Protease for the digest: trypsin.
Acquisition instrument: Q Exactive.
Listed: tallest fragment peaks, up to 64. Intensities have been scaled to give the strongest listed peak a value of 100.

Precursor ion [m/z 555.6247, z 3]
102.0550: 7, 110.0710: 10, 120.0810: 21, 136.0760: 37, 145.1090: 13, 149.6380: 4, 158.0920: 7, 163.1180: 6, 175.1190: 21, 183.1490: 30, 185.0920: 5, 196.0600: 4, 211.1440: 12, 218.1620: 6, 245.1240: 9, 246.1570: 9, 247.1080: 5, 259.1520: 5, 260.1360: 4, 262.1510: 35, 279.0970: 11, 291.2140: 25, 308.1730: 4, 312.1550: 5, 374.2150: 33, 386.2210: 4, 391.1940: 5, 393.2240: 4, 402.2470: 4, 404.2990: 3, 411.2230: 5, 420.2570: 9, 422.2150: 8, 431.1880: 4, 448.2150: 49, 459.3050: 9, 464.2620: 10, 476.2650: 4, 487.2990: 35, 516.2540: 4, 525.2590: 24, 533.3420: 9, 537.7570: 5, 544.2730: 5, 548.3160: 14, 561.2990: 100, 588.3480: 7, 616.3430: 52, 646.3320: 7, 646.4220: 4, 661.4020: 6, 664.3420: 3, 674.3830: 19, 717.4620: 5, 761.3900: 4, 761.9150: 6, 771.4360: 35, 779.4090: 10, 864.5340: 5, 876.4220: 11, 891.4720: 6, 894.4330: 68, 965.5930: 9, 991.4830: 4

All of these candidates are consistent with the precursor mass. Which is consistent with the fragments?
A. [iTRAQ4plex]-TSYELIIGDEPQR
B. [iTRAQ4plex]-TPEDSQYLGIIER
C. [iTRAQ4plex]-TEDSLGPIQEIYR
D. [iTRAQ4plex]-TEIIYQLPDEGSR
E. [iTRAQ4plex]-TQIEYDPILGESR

E, [iTRAQ4plex]-TQIEYDPILGESR. The counts of b and y ions that match are 2 for A, 2 for B, 3 for C, 4 for D and 16 for E.

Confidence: 0.99
Assigned peaks: 102.0550: Imm-E | 136.0760: Imm-Y | 145.1090: whole tag | 158.0920: y1-NH3 | 175.1190: y1 | 183.1490: internal PI-CO | 211.1440: internal PI | 218.1620: a1 | 245.1240: y2-NH3 | 246.1570: b1 | 262.1510: y2 | 279.0970: internal YD | 374.2150: b2 | 386.2210: y7++ | 391.1940: y3 | 431.1880: y4-NH3 | 448.2150: y4 | 459.3050: a3 | 487.2990: b3 | 544.2730: y5-NH3 | 561.2990: y5 | 588.3480: a4 | 616.3430: b4 | 646.3320: y11++ | 674.3830: y6 | 761.3900: b5-H2O | 771.4360: y7 | 779.4090: b5 | 876.4220: b6-H2O | 894.4330: b6 | 991.4830: b7